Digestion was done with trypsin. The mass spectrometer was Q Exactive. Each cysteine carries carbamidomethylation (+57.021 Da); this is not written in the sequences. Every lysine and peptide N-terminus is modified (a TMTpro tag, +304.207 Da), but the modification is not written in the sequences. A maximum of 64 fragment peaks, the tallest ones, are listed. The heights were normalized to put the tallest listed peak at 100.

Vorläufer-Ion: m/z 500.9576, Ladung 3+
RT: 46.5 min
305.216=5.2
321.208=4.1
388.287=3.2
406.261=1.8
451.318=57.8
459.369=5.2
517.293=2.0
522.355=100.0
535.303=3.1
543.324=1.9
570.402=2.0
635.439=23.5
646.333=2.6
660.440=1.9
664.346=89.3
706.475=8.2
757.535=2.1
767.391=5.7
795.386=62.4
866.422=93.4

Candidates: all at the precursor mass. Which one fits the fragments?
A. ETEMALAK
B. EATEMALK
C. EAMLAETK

A: ETEMALAK. A count of matched b and y ions gives 8 for A, 3 for B and 1 for C.

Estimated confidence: firm
Fragment ions:
mz,ion
406.261,a1
451.318,y1
517.293,b2-H2O
522.355,y2
535.303,b2
635.439,y3
646.333,b3-H2O
664.346,b3
706.475,y4
767.391,a4
795.386,b4
866.422,b5